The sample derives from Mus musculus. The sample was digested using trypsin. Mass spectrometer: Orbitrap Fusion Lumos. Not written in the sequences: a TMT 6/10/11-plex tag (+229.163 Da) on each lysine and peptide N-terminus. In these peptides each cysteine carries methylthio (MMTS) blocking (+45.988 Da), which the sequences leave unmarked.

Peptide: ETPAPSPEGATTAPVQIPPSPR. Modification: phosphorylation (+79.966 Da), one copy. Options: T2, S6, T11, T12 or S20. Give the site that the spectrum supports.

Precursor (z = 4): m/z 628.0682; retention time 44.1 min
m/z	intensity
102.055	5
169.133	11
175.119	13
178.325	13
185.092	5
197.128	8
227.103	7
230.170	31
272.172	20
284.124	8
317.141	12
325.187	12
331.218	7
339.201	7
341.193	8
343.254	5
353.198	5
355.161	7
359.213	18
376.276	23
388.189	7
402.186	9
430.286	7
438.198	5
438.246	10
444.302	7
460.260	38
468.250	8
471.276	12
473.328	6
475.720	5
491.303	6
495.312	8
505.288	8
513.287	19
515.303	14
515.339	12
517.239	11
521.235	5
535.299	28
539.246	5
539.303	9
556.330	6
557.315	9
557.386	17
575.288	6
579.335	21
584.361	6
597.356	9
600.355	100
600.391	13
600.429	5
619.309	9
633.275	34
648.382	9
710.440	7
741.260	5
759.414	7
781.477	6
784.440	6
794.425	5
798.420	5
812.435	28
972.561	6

With the modification on S20 there is a fit to y5^2 at 317.141 and y5 at 633.275; with it on T12 there is not. The ion evidence from y5^2 at 317.141 and y5 at 633.275 matches a modified S20 and not a modification on T11. Putting the modification on S20 matches y5^2 at 317.141, y5 at 633.275 and b6 at 812.435; putting it on S6 does not. It is on S20, making the peptide ETPAPSPEGATTAPVQIPPS[+79.9663]PR.

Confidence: 0.99
Annotated peaks:
mz,ion
102.055,imm E
175.119,y1
230.170,cleaved tag
272.172,y2
284.124,int. PEG
317.141,y5^2
325.187,int. PVQ
331.218,a1
339.201,int. QIP
341.193,y3-H3PO4
355.161,int. PEGA
359.213,b1
438.246,y4-H3PO4
460.260,b2
535.299,y5-H3PO4
539.246,int. PSPEGA
539.303,b3-H2O
557.315,b3
633.275,y5
648.382,y6-H3PO4
784.440,a6
794.425,b6-H2O
812.435,b6
972.561,y9-H3PO4